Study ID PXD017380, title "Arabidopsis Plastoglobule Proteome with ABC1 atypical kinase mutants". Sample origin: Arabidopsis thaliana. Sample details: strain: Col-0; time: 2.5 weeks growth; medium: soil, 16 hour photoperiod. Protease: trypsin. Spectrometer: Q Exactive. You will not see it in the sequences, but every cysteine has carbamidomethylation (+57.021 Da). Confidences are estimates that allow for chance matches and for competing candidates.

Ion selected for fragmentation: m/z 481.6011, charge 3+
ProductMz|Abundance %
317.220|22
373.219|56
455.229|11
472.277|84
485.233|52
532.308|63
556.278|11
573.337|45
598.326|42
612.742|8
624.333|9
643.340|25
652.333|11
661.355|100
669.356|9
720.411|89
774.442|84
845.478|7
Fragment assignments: y3 317.220 | y5 532.308 | y6 661.355 | y7 774.442 | y8 845.478 | b4 485.233 | b5 598.326 | b6 669.356 | y6-H2O 643.340 | b6-NH3 652.333
Sequence: LNEQLAIESQGLK - 0.99
Molecular formula: C62H107N17O22 | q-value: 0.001 | Order not shown by the fragments: L1-Q4, S9-Q10, G11-K13